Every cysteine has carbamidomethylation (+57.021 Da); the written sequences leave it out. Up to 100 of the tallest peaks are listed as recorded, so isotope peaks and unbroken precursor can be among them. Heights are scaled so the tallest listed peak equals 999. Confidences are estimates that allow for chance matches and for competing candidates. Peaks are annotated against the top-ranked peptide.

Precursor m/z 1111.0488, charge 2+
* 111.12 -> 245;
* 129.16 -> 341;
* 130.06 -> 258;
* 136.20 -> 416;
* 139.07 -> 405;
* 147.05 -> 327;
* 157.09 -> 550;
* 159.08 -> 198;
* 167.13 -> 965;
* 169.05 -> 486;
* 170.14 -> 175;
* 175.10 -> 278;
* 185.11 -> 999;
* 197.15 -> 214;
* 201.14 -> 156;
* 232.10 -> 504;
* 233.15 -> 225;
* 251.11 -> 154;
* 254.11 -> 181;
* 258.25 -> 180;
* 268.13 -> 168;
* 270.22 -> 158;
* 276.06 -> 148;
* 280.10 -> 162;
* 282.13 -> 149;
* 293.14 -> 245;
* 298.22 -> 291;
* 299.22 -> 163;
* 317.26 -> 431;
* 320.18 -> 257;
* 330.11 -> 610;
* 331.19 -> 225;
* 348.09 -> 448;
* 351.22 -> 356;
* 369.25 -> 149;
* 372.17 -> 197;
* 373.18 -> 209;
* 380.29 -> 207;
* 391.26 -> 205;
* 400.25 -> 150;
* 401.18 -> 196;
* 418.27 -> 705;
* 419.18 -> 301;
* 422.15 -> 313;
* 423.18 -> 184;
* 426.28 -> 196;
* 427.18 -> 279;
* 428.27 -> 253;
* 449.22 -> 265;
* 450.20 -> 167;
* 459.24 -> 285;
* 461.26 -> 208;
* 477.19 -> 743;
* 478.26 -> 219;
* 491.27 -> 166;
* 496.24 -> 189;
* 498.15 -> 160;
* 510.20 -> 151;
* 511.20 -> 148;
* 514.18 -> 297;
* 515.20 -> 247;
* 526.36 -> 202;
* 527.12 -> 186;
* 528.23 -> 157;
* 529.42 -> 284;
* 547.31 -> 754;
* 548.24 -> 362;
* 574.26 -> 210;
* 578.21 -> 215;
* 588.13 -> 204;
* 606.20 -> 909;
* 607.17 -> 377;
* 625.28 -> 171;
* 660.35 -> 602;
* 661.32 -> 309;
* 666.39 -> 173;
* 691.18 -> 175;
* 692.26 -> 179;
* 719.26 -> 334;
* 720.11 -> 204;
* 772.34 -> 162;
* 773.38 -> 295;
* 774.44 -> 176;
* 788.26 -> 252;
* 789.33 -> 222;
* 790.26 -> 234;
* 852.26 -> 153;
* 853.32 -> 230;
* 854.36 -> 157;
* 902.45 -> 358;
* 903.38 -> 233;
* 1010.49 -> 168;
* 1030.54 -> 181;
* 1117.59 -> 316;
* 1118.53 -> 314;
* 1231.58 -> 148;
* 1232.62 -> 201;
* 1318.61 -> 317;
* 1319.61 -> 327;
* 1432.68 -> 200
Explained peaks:
y1: 147.05
y3: 317.26
y4: 418.27
y5: 547.31
y6: 660.35
y7: 773.38
y8: 902.45
y9: 1030.54
y10: 1117.59
y11: 1231.58
y12: 1318.61
b2: 185.11
b3: 282.13
b4: 369.25
b7: 790.26
b8: 903.38
b12: 1319.61
y1-H2O: 129.16
y4-H2O: 400.25
y4-NH3: 401.18
b2-H2O: 167.13
b4-H2O: 351.22
b5-H2O: 514.18
b7-H2O: 772.34
a2: 157.09
a3: 254.11
imm. Y: 136.20
y5 isotope: 548.24
y7 isotope: 774.44
Suggested sequence: [Acetyl]-AAPSYEELSNSQELLETGIK
Estimated confidence: fair

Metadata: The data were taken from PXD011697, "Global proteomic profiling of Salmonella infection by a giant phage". Sample from Salmonella phage SPN3US. Recorded for this sample: material: cells; medium: M9CA medium with glucose. For digestion, trypsin was used. MS/MS acquired on Orbitrap Fusion Lumos. Fragments were measured at unit resolution, so match them within 0.5 m/z.